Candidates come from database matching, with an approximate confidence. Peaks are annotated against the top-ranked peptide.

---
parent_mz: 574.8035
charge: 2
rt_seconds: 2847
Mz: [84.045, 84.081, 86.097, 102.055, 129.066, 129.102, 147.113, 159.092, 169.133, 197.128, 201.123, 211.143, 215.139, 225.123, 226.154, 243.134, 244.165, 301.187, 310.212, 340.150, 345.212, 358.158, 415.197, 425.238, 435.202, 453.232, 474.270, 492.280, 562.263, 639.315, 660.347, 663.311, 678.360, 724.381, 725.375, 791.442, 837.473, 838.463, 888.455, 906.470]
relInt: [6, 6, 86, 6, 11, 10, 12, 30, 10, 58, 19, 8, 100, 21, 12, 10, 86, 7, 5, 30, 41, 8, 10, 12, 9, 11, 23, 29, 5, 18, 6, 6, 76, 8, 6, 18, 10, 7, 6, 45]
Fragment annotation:
| m/z | ion |
|---|---|
| 147.113 | y1 +K |
| 244.165 | y2 +P |
| 345.212 | y3 +T |
| 492.280 | y4 +F |
| 678.360 | y5 +W |
| 791.442 | y6 +L |
| 906.470 | y7 +D |
| 243.134 | b2 +EI |
| 358.158 | b3 +D |
| 129.102 | y1-H2O |
| 226.154 | y2-H2O |
| 474.270 | y4-H2O |
| 660.347 | y5-H2O |
| 888.455 | y7-H2O |
| 225.123 | b2-H2O |
| 340.150 | b3-H2O |
| 453.232 | b4-H2O |
| 639.315 | b5-H2O |
| 102.055 | a1 |
| 215.139 | a2 |
| 415.197 | internal-DLW |
| 435.202 | internal-WFT |
| 562.263 | internal-DLWF |
| 84.045 | imm(E-H2O) |
| 84.081 | imm(K-NH3) |
| 86.097 | imm(L/I) |
| 159.092 | imm(W) |
Leading candidate: EIDLWFTPK, probability 99%
Modified residues: none
Molecular formula: C56H81N11O15
Calculated mass: 1147.5914 Da
Backbone bonds with an ion: 7 of 8
From protein: Nucleoside diphosphate kinase (NEZAVI_LOCUS5483, A0A9P0H2L0)
Position in protein: 129-137
Measured neutral mass: 1147.592 Da
Order not shown by the fragments: E1-I2

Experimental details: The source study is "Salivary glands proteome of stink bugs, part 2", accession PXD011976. The biological source of the sample is Nezara viridula. Sample conditions: material: salivary glands; sex and stage: mature female; extract: soluble protein extract, trypsin digest. Protease: trypsin. The peptides were measured on Q Exactive Plus.